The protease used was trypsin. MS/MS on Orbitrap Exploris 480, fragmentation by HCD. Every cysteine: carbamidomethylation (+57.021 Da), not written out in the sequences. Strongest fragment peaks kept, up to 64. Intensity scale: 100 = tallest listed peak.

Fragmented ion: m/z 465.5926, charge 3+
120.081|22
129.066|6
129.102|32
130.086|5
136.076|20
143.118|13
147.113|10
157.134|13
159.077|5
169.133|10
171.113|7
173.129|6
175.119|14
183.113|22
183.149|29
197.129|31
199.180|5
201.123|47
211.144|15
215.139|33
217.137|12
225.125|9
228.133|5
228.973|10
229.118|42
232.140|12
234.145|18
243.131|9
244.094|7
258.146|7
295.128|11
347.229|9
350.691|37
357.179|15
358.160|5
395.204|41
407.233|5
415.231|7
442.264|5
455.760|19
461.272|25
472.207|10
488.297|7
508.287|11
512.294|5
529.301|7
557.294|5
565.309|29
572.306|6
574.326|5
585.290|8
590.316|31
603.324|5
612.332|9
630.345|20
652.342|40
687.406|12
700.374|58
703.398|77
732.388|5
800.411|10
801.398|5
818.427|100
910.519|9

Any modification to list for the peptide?
No, there is none to report.

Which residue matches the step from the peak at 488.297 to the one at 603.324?
Difference 115.027, in line with aspartate (D) (residue mass 115.027).

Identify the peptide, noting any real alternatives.
#1 EIEIPLPDKQGR (99%)

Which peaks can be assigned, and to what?
y1 175.119
a2 215.139
b2-H2O 225.125
y2 232.140
b2 243.131
y6++ 350.691
y7++ 407.233
y8++ 455.760
y4 488.297
y5 603.324
y6 700.374
y8 910.519